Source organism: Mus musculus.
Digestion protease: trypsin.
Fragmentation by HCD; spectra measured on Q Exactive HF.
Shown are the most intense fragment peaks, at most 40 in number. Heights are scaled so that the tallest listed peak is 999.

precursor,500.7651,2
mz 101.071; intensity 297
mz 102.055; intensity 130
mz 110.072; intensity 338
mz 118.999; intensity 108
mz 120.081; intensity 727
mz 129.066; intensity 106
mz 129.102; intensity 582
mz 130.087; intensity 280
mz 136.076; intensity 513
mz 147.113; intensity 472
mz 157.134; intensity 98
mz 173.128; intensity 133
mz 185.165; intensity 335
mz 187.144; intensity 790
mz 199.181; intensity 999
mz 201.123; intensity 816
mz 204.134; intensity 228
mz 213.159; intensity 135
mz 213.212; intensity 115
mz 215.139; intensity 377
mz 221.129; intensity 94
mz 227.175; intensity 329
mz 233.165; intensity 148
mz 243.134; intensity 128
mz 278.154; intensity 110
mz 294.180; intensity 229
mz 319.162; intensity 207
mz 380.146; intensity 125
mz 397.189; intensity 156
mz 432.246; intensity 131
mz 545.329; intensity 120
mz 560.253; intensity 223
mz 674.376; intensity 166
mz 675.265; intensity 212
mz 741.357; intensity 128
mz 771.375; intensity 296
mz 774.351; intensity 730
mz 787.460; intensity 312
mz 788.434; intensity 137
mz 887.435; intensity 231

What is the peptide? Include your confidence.
1) LLVDYCFK	0.99

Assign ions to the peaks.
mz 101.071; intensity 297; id n/a
mz 102.055; intensity 130; id n/a
mz 110.072; intensity 338; id n/a
mz 118.999; intensity 108; id n/a
mz 120.081; intensity 727; id Imm-F
mz 129.066; intensity 106; id n/a
mz 129.102; intensity 582; id y1-H2O
mz 130.087; intensity 280; id y1-NH3
mz 136.076; intensity 513; id Imm-Y
mz 147.113; intensity 472; id y1
mz 157.134; intensity 98; id n/a
mz 173.128; intensity 133; id n/a
mz 185.165; intensity 335; id int. LV-CO
mz 187.144; intensity 790; id n/a
mz 199.181; intensity 999; id a2
mz 201.123; intensity 816; id n/a
mz 204.134; intensity 228; id n/a
mz 213.159; intensity 135; id int. LV
mz 213.212; intensity 115; id n/a
mz 215.139; intensity 377; id n/a
mz 221.129; intensity 94; id n/a
mz 227.175; intensity 329; id b2
mz 233.165; intensity 148; id n/a
mz 243.134; intensity 128; id n/a
mz 278.154; intensity 110; id n/a
mz 294.180; intensity 229; id y2
mz 319.162; intensity 207; id n/a
mz 380.146; intensity 125; id n/a
mz 397.189; intensity 156; id y3
mz 432.246; intensity 131; id n/a
mz 545.329; intensity 120; id n/a
mz 560.253; intensity 223; id y4
mz 674.376; intensity 166; id n/a
mz 675.265; intensity 212; id n/a
mz 741.357; intensity 128; id n/a
mz 771.375; intensity 296; id n/a
mz 774.351; intensity 730; id y6
mz 787.460; intensity 312; id n/a
mz 788.434; intensity 137; id n/a
mz 887.435; intensity 231; id y7
Probable co-eluting peptide: TLLEILDGK, 2+, precursor 501.30. Ions: y2 204.13, b2 215.14, y3 319.16, y4 432.25, y5 545.33, y6 674.38, y7 787.46